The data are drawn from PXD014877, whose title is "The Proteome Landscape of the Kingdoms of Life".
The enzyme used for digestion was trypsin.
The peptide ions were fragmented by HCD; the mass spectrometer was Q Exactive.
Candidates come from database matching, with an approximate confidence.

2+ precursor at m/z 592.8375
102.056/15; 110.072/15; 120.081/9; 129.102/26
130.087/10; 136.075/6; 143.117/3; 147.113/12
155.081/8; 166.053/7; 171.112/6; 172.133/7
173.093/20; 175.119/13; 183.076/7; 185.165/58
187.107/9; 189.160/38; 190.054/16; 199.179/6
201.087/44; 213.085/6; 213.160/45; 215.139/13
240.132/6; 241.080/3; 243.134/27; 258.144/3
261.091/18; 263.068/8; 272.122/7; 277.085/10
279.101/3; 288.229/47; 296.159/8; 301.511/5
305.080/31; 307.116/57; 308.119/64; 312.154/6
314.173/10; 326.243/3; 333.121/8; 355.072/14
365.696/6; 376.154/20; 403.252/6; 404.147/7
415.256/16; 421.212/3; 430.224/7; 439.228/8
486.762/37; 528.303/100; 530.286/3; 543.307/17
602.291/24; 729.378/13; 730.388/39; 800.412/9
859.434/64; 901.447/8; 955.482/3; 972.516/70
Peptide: VLIEKYYTR (prob. 50%); alternatively VIIEKYYTR (prob. 50%)
Leucine and isoleucine cannot be told apart here.
Observed mass: 1183.660 Da
Peaks accounted for for the first candidate:
102.06	E immonium
136.08	Y immonium
175.12	y(1)
185.17	a(2)
213.16	b(2)
326.24	b(3)
365.70	y(5)^2+
421.21	y(3)-H2O
430.22	y(6)^2+
439.23	y(3)
486.76	y(7)^2+
543.31	y(8)^2+
602.29	y(4)
730.39	y(5)
859.43	y(6)
955.48	y(7)-NH3
972.52	y(7)